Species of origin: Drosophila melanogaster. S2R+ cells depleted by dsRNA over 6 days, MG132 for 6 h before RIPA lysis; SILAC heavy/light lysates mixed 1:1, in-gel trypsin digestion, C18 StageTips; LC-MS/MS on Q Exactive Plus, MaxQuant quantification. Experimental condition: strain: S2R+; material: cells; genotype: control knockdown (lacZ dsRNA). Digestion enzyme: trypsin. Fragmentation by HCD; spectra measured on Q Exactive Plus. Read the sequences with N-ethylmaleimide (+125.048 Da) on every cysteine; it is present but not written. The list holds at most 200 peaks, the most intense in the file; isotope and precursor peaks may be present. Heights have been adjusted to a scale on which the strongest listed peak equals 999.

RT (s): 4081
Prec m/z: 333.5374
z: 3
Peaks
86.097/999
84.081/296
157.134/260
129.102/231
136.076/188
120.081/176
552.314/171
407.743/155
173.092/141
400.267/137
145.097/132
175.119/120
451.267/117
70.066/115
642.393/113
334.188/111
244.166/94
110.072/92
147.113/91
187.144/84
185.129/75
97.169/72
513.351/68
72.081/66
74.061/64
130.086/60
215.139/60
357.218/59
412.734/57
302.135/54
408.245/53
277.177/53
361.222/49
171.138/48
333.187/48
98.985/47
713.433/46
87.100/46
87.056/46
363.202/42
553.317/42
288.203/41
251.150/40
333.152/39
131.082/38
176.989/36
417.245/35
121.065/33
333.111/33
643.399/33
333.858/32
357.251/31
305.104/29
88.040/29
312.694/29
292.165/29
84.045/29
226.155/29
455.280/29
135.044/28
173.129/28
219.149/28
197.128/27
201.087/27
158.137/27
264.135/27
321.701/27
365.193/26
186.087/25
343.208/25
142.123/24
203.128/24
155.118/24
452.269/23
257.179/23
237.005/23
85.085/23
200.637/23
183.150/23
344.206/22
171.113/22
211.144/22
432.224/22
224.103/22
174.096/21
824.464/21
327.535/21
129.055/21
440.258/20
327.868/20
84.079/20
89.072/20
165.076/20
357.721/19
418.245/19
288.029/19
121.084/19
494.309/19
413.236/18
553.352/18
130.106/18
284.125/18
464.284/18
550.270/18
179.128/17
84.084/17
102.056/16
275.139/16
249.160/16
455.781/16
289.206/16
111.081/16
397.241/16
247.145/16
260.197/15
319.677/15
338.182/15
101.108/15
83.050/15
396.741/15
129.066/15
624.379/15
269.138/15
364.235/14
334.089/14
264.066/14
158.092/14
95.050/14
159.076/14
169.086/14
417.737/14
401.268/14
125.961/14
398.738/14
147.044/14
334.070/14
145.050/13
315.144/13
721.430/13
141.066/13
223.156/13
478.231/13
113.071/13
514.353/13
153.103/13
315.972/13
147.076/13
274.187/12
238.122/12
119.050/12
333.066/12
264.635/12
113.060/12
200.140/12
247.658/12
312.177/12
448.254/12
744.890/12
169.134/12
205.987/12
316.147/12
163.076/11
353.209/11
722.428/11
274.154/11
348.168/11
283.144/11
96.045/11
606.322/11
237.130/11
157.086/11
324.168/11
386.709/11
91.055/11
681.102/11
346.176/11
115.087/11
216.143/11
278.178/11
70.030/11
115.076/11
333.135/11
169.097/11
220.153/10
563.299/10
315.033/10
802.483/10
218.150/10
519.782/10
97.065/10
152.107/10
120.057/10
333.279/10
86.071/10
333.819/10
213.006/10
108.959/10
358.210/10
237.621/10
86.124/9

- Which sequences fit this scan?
  ALTAELPKR (confidence 99%)

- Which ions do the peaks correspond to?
  70.066 P immonium
74.061 T immonium
84.045 E-H2O immonium
84.081 K-NH3 immonium
85.085 K-NH3 immonium iso1
86.097 L/I immonium
87.100 L/I immonium iso1
101.108 K immonium
102.056 E immonium
157.134 a2
158.092 y1-NH3
158.137 a2 iso1
175.119 y1
185.129 b2
200.637 y3++
257.179 y4++
284.125 int. TAE-H2O
302.135 int. TAE
312.694 y5-H2O++
321.701 y5++
327.535 p-H2O+++
327.868 p-H2O+++ iso1
398.738 y7-H2O++
400.267 y3
401.268 y3 iso1
407.743 y7++
408.245 y7++ iso1
455.280 y8-H2O++
455.781 y8-H2O++ iso1
464.284 y8++
513.351 y4
514.353 y4 iso1
624.379 y5-H2O
642.393 y5
643.399 y5 iso1
713.433 y6

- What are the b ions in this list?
  b2.

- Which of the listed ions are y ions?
  y1, y3, y4, y5, y6, y7 and y8.

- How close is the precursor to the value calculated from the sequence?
  Referenced to the computed m/z of 333.5380, the error is -1.7 ppm.

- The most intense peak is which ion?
  Ion L/I immonium is the peak at m/z 86.097: the immonium ion of leucine or isoleucine.